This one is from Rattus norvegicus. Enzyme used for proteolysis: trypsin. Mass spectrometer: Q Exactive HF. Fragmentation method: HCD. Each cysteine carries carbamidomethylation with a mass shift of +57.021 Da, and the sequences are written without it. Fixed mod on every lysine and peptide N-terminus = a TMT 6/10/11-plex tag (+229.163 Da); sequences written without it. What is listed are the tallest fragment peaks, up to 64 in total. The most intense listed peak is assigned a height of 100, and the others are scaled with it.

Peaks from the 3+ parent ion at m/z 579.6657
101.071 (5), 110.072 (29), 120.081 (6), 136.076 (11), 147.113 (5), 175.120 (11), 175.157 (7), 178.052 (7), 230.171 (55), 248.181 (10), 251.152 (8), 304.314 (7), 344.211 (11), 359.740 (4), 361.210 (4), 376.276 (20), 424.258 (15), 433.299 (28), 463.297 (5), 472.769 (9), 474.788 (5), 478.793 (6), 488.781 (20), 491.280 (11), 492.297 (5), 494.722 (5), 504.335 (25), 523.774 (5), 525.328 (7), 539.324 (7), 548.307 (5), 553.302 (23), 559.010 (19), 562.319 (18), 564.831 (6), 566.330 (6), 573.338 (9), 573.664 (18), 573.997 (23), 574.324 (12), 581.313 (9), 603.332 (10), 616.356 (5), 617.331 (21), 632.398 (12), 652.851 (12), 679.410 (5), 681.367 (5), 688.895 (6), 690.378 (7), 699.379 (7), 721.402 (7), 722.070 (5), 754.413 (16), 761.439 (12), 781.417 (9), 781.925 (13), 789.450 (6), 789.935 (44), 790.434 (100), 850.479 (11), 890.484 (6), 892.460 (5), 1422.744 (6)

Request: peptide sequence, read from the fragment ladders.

The precursor ion at m/z 579.6657 carries charge 3+, so its neutral mass is 1735.975 Da.

y ions in order from the C-terminus, measured from water plus a proton (19.018):
y1 376.276: +357.258 = K(+229.16)
y2 433.299: +57.023 = G
y3 504.335: +71.036 = A
y4 632.398: +128.063 = Q
y5 761.439: +129.041 = E
y6 890.484: +129.045 = E
Delta mass, final y ion to intact peptide (MH+): 846.50 = unidentified residues

These singly charged ions give only part of the sequence: <gap 846.50>EEQAGK.

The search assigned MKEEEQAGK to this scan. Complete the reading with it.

The gap of 846.50 is (tmt)-MK(tmt)E, calculated 846.504.
Total: 1735.975 Da calculated, 1735.975 Da from the precursor.

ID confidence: very strong
Fragment assignments: {"imm Q": 101.071, "tag ion": 230.171, "b2²⁺": 359.740, "b1": 361.210, "y1": 376.276, "b3²⁺": 424.258, "y2": 433.299, "b4²⁺": 488.781, "y3": 504.335, "b5²⁺": 553.302, "precursor-H2O³⁺": 573.664, "precursor-NH3³⁺": 573.997, "internal-KEE": 616.356, "b6²⁺": 617.331, "y4": 632.398, "b7²⁺": 652.851, "b8²⁺": 681.367, "y8²⁺": 688.895, "y5": 761.439, "y6": 890.484}